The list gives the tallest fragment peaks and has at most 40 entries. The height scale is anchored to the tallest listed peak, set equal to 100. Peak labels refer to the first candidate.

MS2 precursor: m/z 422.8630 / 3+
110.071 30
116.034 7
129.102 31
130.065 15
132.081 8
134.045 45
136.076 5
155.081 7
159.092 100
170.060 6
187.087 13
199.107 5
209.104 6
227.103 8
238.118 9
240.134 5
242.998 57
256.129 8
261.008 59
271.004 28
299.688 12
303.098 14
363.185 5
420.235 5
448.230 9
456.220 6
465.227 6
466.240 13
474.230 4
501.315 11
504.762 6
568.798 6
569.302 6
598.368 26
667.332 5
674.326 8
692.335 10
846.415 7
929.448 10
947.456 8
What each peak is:
134.045 y1
466.240 b4
692.335 b6
846.415 b8
947.456 b9
474.230 b9++
116.034 y1-H2O
240.134 b2-H2O
448.230 b4-H2O
674.326 b6-H2O
929.448 b9-H2O
465.227 b9-H2O++
155.081 internal PG
199.107 internal PE-CO
209.104 internal AH
227.103 internal PE
238.118 internal PGT-H2O
256.129 internal PGT
110.071 Imm-H
159.092 Imm-W
Proposed sequence: EKAHPEPGTWD
Posterior probability: 0.99
Chemical formula: C56H79N15O19 | Theoretical neutral mass: 1265.5677 Da | Precursor error: -0.4 ppm | Cleavages seen: 5 of 10 | Source protein: Sulfotransferase 1A3 (SULT1A3, P0DMM9) | Position in protein: 146-156 | Taxon: Homo sapiens | Measured neutral mass: 1265.567 Da | Residues the ladder does not order: E1-H4, P5-E6, P7-G8

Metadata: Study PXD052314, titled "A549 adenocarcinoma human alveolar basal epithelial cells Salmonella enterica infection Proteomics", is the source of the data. Organisms in this study: Escherichia coli and Homo sapiens. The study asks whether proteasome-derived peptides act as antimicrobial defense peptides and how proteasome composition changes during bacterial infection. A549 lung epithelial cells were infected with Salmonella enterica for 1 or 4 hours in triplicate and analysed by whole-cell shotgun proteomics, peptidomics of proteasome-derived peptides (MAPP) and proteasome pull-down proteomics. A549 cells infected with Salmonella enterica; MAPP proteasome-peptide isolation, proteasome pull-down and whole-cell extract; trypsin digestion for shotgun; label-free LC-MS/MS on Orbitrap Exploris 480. Experimental condition: strain: A549; material: cells. Protease: none. Acquired on Orbitrap Exploris 480 with HCD.